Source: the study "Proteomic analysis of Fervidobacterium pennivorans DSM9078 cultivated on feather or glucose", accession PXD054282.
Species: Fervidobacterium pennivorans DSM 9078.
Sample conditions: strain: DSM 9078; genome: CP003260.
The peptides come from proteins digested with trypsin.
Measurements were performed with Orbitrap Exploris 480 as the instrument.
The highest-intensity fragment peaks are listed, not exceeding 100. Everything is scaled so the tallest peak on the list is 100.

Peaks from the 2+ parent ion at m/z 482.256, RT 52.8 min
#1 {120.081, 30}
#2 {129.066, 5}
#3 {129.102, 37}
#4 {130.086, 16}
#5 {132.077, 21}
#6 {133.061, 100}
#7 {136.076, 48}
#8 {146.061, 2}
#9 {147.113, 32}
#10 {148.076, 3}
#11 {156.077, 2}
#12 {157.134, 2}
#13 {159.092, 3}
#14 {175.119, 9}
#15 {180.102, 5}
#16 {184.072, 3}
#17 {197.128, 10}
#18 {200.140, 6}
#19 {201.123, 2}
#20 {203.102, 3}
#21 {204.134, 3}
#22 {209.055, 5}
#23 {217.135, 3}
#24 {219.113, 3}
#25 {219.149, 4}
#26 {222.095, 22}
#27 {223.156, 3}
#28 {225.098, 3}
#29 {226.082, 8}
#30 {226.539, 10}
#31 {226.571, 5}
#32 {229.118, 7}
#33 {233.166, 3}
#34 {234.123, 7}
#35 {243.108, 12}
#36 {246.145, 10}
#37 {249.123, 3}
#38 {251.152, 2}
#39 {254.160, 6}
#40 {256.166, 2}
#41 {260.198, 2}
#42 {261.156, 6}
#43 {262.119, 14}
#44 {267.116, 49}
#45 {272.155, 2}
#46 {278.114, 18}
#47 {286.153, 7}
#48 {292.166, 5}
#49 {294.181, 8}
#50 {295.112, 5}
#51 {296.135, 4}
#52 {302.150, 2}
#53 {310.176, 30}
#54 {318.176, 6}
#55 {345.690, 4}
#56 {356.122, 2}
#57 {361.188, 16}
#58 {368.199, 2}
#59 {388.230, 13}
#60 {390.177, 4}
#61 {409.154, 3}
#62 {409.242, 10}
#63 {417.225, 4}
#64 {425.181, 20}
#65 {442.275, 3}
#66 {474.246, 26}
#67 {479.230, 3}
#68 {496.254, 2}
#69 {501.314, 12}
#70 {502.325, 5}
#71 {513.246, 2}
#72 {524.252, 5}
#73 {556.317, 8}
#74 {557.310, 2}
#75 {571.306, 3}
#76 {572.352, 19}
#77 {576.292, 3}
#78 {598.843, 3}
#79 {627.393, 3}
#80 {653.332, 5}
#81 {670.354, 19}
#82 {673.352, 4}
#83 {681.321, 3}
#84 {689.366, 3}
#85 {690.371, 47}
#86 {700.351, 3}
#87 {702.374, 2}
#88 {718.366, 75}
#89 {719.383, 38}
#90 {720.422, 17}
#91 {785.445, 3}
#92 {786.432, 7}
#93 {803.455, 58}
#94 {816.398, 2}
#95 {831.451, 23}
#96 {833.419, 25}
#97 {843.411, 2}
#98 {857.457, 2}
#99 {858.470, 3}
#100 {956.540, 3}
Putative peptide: RPYGPFLN
Confidence in the match: near certain, 98%
Share of listed intensity explained: 39%
Bond coverage: 6 of 7
Source protein: ABC-type dipeptide transport system, periplasmic component (Ferpe_0761, H9UBI5)
Protein's organism: Fervidobacterium pennivorans
Termini: one end was not made by the enzyme
Residues the ladder does not order: R1-P2
Annotated peaks:
mz,ion
120.081,imm. F
133.061,y1
136.076,imm. Y
229.118,y2-17
246.145,y2
254.160,b2
286.153,b5^2
302.150,int. GPF
417.225,b3
474.246,b4
690.371,a6
700.351,b6-18
718.366,b6
803.455,a7
831.451,b7